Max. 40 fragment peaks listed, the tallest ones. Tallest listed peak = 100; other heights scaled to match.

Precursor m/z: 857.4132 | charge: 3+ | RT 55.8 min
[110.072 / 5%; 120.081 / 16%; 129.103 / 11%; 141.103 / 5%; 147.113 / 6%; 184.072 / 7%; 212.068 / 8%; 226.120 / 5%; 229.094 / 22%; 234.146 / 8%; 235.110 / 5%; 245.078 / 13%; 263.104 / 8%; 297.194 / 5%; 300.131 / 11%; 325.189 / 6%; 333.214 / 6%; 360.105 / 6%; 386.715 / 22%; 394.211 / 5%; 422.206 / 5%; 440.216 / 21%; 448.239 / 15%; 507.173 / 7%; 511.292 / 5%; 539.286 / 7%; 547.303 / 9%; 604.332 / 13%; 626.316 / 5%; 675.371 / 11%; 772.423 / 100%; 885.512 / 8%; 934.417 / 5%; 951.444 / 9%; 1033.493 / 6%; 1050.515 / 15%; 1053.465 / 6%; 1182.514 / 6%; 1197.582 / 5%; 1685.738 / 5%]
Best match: NNAGFPHNVVFDEDEIPAGVDVSK [0.99]
Modifications: none
Calculated mass: 2569.2085 Da
Mass error: +3.6 ppm
Measured neutral mass: 2569.218 Da
Order not fixed by the main ion series: G4-V9, D12-E15, G19-V20
What each peak is:
110.072,imm. H
120.081,imm. F
129.103,y1-H2O
147.113,y1
212.068,b2-NH3
226.120,int(PAG)
229.094,b2
234.146,y2
235.110,int(FD-CO)
245.078,int(DE)
263.104,int(FD)
300.131,b3
325.189,int(PAGV)
333.214,y3
360.105,int(DED)
386.715,y8++
440.216,int(PAGVD)
448.239,y4
507.173,int(FDED)
539.286,int(PAGVDV)
547.303,int(PHNVV)
604.332,y6
675.371,y7
772.423,y8
885.512,y9
934.417,b9-NH3
951.444,b9
1033.493,b10-NH3
1050.515,b10
1197.582,b11
1685.738,b15

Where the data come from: The protein sample was treated with trypsin for digestion. The data were collected using HCD fragmentation.